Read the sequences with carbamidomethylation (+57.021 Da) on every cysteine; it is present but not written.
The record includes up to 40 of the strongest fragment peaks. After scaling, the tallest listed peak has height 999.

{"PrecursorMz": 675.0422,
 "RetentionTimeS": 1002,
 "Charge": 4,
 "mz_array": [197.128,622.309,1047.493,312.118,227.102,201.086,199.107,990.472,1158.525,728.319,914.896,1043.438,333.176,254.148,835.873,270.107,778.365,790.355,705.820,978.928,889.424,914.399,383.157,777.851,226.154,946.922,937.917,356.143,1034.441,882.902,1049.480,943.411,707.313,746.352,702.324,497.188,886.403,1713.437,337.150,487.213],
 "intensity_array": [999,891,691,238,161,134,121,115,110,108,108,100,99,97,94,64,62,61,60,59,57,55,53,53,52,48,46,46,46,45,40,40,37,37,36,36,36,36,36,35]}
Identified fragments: b2 (201.086), b3-H2O (312.118), y3 (333.176), b4-H2O (383.157), y8++ (487.213), b5-H2O (497.188), y12++ (705.820), y20+++ (728.319), y14++ (777.851), y17++ (914.399), y17++ iso1 (914.896), y18-CH4SO++ (946.922), y18++ (978.928), y19-H2O++ (1034.441), y19++ (1043.438)
Call: EAEANPEEGTDSGPPKDYSM[Oxidation]KDGEK
Match confidence: 90%
Error: +0.1 ppm
Matched intensity: 24%
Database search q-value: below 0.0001
Source protein: NECAP PHear domain-containing protein (PTTT1_LOCUS29162, A0A8J9SYL8)
Taxon: Phaeodactylum tricornutum
Measured neutral mass: 2696.140 Da

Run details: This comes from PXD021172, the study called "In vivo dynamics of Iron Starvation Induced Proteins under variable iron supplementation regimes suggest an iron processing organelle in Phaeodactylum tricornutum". Taxonomy: Phaeodactylum tricornutum. Conditions of this sample: material: cells. Proteolysis was carried out with trypsin. Instrument used: Q Exactive Plus.